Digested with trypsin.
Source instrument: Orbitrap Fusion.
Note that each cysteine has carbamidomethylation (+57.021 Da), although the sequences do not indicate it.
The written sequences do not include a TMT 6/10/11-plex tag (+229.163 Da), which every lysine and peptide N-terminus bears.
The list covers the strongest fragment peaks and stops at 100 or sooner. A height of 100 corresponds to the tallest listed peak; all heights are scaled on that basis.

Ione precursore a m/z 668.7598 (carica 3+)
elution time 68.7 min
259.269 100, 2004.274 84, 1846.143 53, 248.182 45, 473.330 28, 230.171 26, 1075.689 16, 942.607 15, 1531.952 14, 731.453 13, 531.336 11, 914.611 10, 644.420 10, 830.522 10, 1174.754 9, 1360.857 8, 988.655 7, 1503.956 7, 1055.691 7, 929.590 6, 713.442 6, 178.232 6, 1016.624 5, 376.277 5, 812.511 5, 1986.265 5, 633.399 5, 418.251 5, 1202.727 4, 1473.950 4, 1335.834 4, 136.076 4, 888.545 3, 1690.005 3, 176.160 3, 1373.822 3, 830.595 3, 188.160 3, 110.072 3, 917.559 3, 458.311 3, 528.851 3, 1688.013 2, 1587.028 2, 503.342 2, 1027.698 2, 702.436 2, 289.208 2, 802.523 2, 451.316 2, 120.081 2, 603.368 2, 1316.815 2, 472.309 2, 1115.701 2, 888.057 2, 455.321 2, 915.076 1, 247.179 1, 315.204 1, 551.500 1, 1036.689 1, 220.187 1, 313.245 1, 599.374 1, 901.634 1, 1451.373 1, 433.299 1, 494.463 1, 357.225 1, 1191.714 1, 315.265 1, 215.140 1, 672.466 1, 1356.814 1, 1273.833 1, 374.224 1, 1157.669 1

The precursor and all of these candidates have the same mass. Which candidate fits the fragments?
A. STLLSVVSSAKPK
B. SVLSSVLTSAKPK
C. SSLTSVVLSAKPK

A fits best. The matched b and y ions number 20 for A, 8 for B and 8 for C.

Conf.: 99%
Assigned peaks: {"tag ion": 230.171, "a1+": 289.208, "y1+": 376.277, "b2+": 418.251, "y4++": 451.316, "y2-H2O+": 455.321, "y2+": 473.330, "a3+": 503.342, "b3+": 531.336, "int(SSAK)": 603.368, "b4+": 644.420, "b5-H2O+": 713.442, "b5+": 731.453, "a6+": 802.523, "b6-H2O+": 812.511, "b6+": 830.522, "y3+": 830.595, "y4+": 901.634, "b7+": 929.590, "y5+": 988.655, "b8+": 1016.624, "y6+": 1075.689, "y7+": 1174.754, "y8+": 1273.833, "y9+": 1360.857, "y10+": 1473.950, "a11+": 1503.956, "b11+": 1531.952, "y11+": 1587.028, "precursor+": 2004.274}